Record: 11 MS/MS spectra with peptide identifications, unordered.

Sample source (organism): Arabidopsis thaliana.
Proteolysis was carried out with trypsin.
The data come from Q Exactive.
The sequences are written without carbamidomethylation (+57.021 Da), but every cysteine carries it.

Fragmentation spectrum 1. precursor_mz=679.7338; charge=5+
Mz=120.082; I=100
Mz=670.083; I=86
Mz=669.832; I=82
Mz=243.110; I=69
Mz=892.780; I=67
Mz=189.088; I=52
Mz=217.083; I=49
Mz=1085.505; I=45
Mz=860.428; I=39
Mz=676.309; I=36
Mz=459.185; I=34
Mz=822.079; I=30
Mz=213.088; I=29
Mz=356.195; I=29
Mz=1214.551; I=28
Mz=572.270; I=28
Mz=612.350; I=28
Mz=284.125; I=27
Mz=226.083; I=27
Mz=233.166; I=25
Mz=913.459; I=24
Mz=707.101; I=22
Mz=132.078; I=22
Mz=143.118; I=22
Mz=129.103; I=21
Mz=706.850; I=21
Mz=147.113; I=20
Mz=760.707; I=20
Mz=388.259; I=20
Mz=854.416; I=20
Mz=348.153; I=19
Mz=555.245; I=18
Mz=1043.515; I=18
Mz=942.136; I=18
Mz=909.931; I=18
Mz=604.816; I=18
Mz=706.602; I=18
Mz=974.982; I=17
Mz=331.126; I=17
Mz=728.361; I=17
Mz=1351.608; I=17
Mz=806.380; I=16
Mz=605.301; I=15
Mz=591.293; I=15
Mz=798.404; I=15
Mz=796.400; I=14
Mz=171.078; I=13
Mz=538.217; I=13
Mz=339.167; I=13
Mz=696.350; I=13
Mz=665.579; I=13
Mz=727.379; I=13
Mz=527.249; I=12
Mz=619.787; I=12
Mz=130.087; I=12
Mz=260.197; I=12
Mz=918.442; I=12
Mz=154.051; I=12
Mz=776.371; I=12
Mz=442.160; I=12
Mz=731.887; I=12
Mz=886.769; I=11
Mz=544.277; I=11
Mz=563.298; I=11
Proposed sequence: SENQLFPDAIGHHIQGVTVHEGDWDSHGAIK
How sure: 0.99
Peaks accounted for: 120.082 -> immonium F, 129.103 -> y1-H2O, 130.087 -> y1-NH3, 147.113 -> y1, 189.088 -> a2, 213.088 -> internal PD, 217.083 -> b2, 243.110 -> internal NQ, 260.197 -> y2, 284.125 -> internal PDA, 331.126 -> b3, 356.195 -> internal NQL, 388.259 -> y4, 442.160 -> b4-NH3, 459.185 -> b4, 544.277 -> a5, 555.245 -> b5-NH3, 572.270 -> b5, 591.293 -> internal PDAIGH, 612.350 -> y6, 676.309 -> y12++, 727.379 -> y7, 760.707 -> y21+++, 776.371 -> y14++, 798.404 -> y22+++, 822.079 -> y23+++, 854.416 -> y16++, 860.428 -> y24+++, 892.780 -> y25+++, 909.931 -> y17-NH3++, 913.459 -> y8, 918.442 -> y17++, 974.982 -> y18++, 1043.515 -> y19++, 1085.505 -> y10, 1214.551 -> y11, 1351.608 -> y12

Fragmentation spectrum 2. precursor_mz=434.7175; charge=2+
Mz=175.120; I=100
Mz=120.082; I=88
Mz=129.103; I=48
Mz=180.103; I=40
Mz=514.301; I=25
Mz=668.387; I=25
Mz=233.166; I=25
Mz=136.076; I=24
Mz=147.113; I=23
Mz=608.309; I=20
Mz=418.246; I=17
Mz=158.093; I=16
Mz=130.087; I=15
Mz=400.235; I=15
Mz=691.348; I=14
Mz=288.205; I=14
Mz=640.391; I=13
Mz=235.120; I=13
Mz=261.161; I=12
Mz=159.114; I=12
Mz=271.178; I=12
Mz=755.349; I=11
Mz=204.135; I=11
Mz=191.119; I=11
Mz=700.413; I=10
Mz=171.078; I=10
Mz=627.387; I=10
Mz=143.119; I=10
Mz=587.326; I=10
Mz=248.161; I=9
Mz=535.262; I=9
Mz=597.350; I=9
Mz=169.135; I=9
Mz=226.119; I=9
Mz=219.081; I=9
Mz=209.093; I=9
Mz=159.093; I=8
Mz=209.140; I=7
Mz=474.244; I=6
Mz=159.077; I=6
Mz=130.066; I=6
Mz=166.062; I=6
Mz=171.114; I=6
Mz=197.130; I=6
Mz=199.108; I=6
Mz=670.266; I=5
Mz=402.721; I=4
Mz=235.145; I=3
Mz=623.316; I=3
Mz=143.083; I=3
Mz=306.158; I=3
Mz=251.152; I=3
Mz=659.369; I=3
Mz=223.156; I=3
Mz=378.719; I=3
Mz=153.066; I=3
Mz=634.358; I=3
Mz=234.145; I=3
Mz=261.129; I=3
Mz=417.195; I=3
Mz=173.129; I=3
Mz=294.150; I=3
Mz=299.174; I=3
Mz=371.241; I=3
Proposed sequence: LM(+15.99)SSWTK
How sure: 0.90
Peaks accounted for: 129.103 -> y1-H2O, 130.087 -> y1-NH3, 147.113 -> y1, 159.093 -> immonium W, 197.130 -> b2-CH4SO, 248.161 -> y2, 261.129 -> b2, 402.721 -> p-CH4SO++, 608.309 -> y5, 691.348 -> y6-CH4SO, 755.349 -> y6

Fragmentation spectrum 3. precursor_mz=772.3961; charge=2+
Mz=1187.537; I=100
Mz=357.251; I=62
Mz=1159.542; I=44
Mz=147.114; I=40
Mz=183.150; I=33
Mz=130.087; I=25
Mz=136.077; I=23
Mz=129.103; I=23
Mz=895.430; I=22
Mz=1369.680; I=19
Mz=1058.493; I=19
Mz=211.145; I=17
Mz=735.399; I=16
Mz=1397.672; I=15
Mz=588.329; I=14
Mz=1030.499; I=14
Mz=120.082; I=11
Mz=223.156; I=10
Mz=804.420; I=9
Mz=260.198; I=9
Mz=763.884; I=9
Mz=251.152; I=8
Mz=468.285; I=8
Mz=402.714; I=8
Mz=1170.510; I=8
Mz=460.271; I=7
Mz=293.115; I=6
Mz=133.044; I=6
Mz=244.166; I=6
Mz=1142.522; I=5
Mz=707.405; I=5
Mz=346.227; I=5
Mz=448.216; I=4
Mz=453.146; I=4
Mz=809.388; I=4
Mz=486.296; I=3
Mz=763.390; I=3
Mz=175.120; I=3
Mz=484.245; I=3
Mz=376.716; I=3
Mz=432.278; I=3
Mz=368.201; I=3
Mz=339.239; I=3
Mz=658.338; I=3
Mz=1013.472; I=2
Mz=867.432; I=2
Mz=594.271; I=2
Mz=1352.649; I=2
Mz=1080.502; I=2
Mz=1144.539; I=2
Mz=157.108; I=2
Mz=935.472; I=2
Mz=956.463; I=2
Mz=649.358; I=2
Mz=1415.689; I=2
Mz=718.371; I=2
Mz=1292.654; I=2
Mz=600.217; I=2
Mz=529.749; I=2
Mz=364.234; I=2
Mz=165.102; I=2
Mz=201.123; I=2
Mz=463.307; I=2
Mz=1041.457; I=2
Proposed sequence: RGFVQFCYEPIK
How sure: 0.99
Peaks accounted for: 120.082 -> immonium F, 129.103 -> y1-H2O, 130.087 -> y1-NH3, 133.044 -> immonium C(cam), 136.077 -> immonium Y, 147.114 -> y1, 183.150 -> internal PI-CO, 211.145 -> internal PI, 260.198 -> y2, 293.115 -> internal YE, 339.239 -> y3-H2O, 357.251 -> y3, 368.201 -> b6++, 448.216 -> b7++, 453.146 -> internal CYE, 460.271 -> b4, 468.285 -> y4-H2O, 486.296 -> y4, 529.749 -> b8++, 588.329 -> b5, 594.271 -> b9++, 600.217 -> internal FCYE, 649.358 -> y5, 707.405 -> a6, 718.371 -> b6-NH3, 735.399 -> b6, 763.390 -> p-H2O++, 763.884 -> p-NH3++, 809.388 -> y6, 867.432 -> a7, 895.430 -> b7, 956.463 -> y7, 1030.499 -> a8, 1041.457 -> b8-NH3, 1058.493 -> b8, 1159.542 -> a9, 1170.510 -> b9-NH3, 1187.537 -> b9, 1369.680 -> y11-H2O, 1397.672 -> b11

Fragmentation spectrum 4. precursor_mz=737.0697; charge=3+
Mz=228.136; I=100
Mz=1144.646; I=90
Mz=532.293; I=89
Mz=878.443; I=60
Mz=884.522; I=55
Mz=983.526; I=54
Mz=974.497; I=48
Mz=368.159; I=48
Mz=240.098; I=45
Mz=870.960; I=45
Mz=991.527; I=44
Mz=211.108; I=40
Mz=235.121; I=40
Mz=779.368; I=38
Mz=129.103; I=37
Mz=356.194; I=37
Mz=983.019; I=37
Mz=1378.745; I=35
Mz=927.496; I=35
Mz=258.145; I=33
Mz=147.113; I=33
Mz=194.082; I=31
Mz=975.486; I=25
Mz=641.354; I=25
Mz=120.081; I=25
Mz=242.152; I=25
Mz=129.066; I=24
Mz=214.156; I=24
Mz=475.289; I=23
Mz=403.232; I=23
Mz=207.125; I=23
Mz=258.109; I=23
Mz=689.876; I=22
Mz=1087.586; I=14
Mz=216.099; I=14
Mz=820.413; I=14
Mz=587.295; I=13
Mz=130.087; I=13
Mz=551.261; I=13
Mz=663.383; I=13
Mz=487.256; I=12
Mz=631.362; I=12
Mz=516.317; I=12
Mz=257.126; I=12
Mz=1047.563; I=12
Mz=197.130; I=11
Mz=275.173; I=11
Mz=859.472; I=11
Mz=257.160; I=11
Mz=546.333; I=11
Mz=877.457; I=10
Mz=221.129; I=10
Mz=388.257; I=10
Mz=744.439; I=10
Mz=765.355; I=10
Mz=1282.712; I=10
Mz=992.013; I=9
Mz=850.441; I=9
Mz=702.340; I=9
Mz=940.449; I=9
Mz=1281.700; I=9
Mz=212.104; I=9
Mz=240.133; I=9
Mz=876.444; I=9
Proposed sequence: VQQITNFPHPYPQLASLQK
How sure: 0.99
Peaks accounted for: 120.081 -> immonium F, 129.103 -> y1-H2O, 130.087 -> y1-NH3, 147.113 -> y1, 207.125 -> internal PH-CO, 211.108 -> b2-NH3, 214.156 -> internal QI-CO, 216.099 -> internal TN, 228.136 -> b2, 235.121 -> internal PH, 242.152 -> internal QI, 257.126 -> internal QQ, 257.160 -> y2-H2O, 258.145 -> y2-NH3, 275.173 -> y2, 356.194 -> b3, 388.257 -> y3, 475.289 -> y4, 546.333 -> y5, 641.354 -> y11++, 689.876 -> y12++, 870.960 -> y15++, 884.522 -> y8, 927.496 -> y16++, 983.019 -> y17-NH3++, 983.526 -> y17-NH3++ isotope, 991.527 -> y17++, 1144.646 -> y10, 1281.700 -> y11, 1282.712 -> y11 isotope, 1378.745 -> y12

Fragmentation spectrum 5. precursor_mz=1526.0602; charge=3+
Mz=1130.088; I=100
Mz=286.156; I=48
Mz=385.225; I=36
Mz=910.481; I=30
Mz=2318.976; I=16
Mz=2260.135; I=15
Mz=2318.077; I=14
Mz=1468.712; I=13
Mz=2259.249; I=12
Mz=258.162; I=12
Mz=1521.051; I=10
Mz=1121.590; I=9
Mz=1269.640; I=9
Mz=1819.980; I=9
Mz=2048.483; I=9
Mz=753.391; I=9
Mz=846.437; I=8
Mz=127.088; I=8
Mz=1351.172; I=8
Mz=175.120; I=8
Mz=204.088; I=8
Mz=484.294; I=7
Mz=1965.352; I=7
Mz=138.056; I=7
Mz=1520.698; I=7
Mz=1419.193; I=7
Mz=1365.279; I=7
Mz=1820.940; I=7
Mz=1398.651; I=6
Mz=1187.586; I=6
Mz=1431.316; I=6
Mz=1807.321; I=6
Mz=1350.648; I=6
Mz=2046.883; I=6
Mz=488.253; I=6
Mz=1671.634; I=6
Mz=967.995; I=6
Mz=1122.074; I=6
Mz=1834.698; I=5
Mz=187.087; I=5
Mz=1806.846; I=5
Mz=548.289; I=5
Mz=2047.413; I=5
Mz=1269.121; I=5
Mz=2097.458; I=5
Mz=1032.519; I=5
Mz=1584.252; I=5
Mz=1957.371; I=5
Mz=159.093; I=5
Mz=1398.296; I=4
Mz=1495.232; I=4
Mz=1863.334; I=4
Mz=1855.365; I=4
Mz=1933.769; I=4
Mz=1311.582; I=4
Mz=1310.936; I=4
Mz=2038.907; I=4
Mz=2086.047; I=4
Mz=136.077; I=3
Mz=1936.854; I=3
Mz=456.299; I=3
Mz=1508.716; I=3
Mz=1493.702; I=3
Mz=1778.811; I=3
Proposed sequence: VWVVYGFNGCEVDDVHYYDPVQDKWTQVETFGVRPSER
How sure: 0.90
Peaks accounted for: 136.077 -> immonium Y, 159.093 -> immonium W, 175.120 -> y1, 258.162 -> a2, 286.156 -> b2, 385.225 -> b3, 456.299 -> a4, 484.294 -> b4, 488.253 -> y4, 548.289 -> internal WVVY, 753.391 -> y13++, 846.437 -> y14++, 910.481 -> y15++, 967.995 -> y16++, 1130.088 -> y19++, 1187.586 -> y20++, 1269.121 -> y21++, 1311.582 -> b11, 1350.648 -> y22++, 1419.193 -> y23++, 1468.712 -> y24++, 1819.980 -> y15, 1863.334 -> y31++, 1936.854 -> y32++

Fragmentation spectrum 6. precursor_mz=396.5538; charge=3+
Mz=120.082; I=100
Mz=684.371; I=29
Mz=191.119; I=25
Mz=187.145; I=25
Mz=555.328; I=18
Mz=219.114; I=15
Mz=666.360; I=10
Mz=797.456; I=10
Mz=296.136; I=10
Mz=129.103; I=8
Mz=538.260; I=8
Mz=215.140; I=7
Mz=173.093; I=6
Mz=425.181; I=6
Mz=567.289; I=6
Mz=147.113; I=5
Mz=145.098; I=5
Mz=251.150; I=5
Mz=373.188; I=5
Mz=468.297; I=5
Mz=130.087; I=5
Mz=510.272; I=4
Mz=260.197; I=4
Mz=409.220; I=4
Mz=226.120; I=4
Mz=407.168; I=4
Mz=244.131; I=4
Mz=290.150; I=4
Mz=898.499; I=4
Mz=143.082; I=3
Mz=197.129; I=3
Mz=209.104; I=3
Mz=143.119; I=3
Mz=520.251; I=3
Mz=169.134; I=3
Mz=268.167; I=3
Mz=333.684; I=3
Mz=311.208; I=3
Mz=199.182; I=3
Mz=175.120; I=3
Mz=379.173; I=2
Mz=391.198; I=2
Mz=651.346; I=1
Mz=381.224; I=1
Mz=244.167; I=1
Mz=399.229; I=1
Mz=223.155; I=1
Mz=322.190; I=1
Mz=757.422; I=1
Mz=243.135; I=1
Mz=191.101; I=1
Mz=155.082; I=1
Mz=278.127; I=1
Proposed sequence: FAATIESAHLK
How sure: 0.99
Peaks accounted for: 120.082 -> immonium F, 129.103 -> y1-H2O, 130.087 -> y1-NH3, 143.082 -> internal AA, 145.098 -> internal AT-CO, 147.113 -> y1, 155.082 -> internal AT-H2O, 173.093 -> internal AT, 187.145 -> internal TI-CO, 191.119 -> a2, 197.129 -> internal TI-H2O, 209.104 -> internal AH, 215.140 -> internal TI, 219.114 -> b2, 223.155 -> internal HL-CO, 226.120 -> internal AAT-H2O, 243.135 -> internal IE, 244.131 -> internal AAT, 251.150 -> internal HL, 260.197 -> y2, 278.127 -> internal SAH-H2O, 290.150 -> b3, 296.136 -> internal SAH, 322.190 -> internal AHL, 333.684 -> y6-H2O++, 373.188 -> b4-H2O, 391.198 -> b4, 399.229 -> y7++, 409.220 -> internal SAHL, 425.181 -> internal ESAH, 468.297 -> y4, 555.328 -> y5, 666.360 -> y6-H2O, 684.371 -> y6, 797.456 -> y7, 898.499 -> y8

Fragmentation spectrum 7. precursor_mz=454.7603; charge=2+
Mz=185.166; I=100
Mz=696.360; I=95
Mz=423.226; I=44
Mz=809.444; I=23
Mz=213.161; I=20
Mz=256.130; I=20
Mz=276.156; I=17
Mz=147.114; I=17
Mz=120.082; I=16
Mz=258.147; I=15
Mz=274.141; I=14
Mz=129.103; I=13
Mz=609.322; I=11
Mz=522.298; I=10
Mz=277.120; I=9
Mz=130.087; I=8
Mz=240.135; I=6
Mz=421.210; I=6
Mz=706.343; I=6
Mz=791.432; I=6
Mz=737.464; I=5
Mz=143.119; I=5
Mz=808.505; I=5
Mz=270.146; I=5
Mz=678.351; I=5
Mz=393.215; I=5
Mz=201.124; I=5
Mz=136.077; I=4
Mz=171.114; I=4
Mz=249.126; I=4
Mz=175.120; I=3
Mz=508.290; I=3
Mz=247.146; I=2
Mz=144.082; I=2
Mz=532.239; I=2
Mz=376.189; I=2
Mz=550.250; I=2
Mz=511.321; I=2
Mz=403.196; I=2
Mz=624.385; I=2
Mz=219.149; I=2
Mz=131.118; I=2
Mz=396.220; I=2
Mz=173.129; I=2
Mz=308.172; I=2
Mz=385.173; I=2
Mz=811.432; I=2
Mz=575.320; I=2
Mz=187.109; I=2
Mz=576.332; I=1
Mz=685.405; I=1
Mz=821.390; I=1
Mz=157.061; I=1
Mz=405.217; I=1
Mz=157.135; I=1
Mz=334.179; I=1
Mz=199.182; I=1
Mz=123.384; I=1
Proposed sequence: VLSSVFEK
How sure: 0.99
Peaks accounted for: 120.082 -> immonium F, 129.103 -> y1-H2O, 130.087 -> y1-NH3, 147.114 -> y1, 173.129 -> internal LS-CO, 185.166 -> a2, 187.109 -> internal SV, 201.124 -> internal LS, 213.161 -> b2, 219.149 -> internal VF-CO, 247.146 -> internal VF, 249.126 -> internal FE-CO, 256.130 -> internal SSV-H2O, 258.147 -> y2-H2O, 274.141 -> internal SSV, 276.156 -> y2, 277.120 -> internal FE, 334.179 -> internal SVF, 376.189 -> internal VFE, 396.220 -> y7-H2O++, 405.217 -> y3-H2O, 421.210 -> internal SSVF, 423.226 -> y3, 522.298 -> y4, 609.322 -> y5, 678.351 -> y6-H2O, 696.360 -> y6, 791.432 -> y7-H2O, 809.444 -> y7

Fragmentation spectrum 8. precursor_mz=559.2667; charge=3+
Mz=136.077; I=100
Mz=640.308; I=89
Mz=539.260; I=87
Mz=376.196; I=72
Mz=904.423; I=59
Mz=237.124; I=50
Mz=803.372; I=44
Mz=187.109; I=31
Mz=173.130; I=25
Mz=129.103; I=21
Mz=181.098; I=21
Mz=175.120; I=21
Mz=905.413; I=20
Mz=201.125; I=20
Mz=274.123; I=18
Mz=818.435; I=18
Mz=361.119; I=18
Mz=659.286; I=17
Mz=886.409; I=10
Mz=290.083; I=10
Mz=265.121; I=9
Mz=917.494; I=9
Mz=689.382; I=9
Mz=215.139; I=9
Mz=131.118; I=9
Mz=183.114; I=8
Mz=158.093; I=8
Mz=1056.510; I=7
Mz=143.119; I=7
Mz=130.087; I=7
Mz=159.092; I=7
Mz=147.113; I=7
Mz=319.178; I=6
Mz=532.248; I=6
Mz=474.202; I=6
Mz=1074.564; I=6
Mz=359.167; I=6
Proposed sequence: LCEAQGITYTYGSGR
How sure: 0.99
Peaks accounted for: 136.077 -> immonium Y, 158.093 -> y1-NH3, 175.120 -> y1, 215.139 -> internal IT, 237.124 -> internal TY-CO, 265.121 -> internal TY, 274.123 -> b2, 290.083 -> internal CE, 319.178 -> y3, 359.167 -> y4-NH3, 361.119 -> internal CEA, 376.196 -> y4, 474.202 -> b4, 539.260 -> y5, 640.308 -> y6, 659.286 -> b6, 803.372 -> y7, 886.409 -> y8-H2O, 904.423 -> y8, 1056.510 -> y10-H2O

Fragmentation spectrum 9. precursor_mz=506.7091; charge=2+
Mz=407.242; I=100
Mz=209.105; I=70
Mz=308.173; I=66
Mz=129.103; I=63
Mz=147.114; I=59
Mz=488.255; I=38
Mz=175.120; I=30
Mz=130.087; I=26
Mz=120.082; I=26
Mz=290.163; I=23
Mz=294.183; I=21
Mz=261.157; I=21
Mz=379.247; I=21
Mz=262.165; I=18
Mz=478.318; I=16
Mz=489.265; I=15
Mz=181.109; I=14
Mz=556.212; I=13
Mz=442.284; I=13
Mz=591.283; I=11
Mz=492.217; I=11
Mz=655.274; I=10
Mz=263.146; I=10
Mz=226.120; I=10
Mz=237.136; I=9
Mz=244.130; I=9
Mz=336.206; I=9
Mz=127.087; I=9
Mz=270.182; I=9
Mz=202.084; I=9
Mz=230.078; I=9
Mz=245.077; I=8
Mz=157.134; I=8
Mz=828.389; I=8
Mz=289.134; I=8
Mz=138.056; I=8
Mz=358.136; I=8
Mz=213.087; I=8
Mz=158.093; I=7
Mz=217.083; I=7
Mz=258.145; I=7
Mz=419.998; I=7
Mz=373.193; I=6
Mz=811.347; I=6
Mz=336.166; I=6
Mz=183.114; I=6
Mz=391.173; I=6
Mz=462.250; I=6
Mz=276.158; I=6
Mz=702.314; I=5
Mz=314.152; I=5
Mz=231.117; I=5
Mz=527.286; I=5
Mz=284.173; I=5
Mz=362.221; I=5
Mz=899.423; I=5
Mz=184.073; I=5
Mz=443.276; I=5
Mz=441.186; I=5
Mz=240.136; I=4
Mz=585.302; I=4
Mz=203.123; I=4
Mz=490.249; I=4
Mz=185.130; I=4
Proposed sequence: NDQVDM(+15.99)M(+15.99)K
How sure: 0.90
Peaks accounted for: 129.103 -> y1-H2O, 130.087 -> y1-NH3, 147.114 -> y1, 202.084 -> a2, 230.078 -> b2, 358.136 -> b3, 441.186 -> y3, 492.217 -> y4-CH4SO, 556.212 -> y4, 591.283 -> y5-CH4SO, 655.274 -> y5

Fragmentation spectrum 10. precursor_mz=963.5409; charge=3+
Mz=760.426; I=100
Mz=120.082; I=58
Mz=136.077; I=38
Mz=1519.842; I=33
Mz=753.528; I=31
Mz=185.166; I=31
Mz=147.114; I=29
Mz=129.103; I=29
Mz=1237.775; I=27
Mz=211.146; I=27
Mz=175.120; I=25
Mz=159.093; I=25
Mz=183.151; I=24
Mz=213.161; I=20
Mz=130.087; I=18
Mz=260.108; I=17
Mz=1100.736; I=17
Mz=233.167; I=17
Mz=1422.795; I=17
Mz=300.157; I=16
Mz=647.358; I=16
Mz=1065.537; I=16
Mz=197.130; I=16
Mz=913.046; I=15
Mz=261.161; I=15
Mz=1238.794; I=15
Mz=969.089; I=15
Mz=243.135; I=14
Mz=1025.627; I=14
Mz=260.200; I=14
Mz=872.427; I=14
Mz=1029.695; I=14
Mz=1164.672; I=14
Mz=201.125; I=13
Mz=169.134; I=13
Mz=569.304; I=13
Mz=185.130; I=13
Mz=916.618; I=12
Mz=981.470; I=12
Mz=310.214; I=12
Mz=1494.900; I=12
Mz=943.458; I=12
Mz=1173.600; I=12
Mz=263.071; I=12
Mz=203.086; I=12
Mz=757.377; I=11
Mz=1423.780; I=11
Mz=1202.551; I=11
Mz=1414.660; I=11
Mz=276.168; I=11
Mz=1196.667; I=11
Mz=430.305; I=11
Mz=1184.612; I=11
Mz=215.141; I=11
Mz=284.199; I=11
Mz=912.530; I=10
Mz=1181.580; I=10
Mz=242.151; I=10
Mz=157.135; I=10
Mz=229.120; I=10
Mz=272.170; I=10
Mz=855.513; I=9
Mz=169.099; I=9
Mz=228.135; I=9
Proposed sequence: AAIGTM(+15.99)DYIIDTISAVHALYPLLGLLK
How sure: 0.90
Peaks accounted for: 129.103 -> y1-H2O, 130.087 -> y1-NH3, 136.077 -> immonium Y, 147.114 -> y1, 242.151 -> internal AIG, 260.200 -> y2, 284.199 -> internal LLG, 430.305 -> y4, 753.528 -> y7, 969.089 -> y18++, 1025.627 -> y19++, 1065.537 -> b10, 1164.672 -> y21++, 1237.775 -> y11

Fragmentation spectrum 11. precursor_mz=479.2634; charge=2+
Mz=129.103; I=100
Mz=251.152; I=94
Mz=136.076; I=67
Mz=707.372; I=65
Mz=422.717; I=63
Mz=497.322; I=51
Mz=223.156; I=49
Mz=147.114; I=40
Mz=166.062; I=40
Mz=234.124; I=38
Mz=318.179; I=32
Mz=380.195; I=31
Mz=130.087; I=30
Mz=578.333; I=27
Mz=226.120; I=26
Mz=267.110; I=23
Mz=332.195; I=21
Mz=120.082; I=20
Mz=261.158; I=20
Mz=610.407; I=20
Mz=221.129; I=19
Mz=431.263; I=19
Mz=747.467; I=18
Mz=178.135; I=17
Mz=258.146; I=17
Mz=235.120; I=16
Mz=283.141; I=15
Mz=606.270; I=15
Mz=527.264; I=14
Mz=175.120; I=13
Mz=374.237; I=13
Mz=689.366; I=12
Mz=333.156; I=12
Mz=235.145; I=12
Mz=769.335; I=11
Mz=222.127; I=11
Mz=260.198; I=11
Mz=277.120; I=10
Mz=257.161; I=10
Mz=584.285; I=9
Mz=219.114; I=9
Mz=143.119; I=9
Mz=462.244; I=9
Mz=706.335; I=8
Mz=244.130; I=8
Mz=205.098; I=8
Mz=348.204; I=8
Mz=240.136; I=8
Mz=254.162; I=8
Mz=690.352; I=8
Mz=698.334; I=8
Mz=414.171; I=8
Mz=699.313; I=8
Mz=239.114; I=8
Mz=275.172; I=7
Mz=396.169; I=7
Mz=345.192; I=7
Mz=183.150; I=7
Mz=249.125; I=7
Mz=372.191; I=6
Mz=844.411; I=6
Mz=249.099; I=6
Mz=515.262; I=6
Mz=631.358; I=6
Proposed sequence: LHEFLGNK
How sure: 0.99
Peaks accounted for: 120.082 -> immonium F, 129.103 -> y1-H2O, 130.087 -> y1-NH3, 147.114 -> y1, 223.156 -> a2, 239.114 -> internal HE-CO, 244.130 -> y2-NH3, 249.099 -> internal HE-H2O, 249.125 -> internal EF-CO, 251.152 -> b2, 261.158 -> y2, 267.110 -> internal HE, 277.120 -> internal EF, 318.179 -> y3, 380.195 -> b3, 422.717 -> y7++, 431.263 -> y4, 527.264 -> b4, 578.333 -> y5, 689.366 -> y6-H2O, 690.352 -> y6-NH3, 707.372 -> y6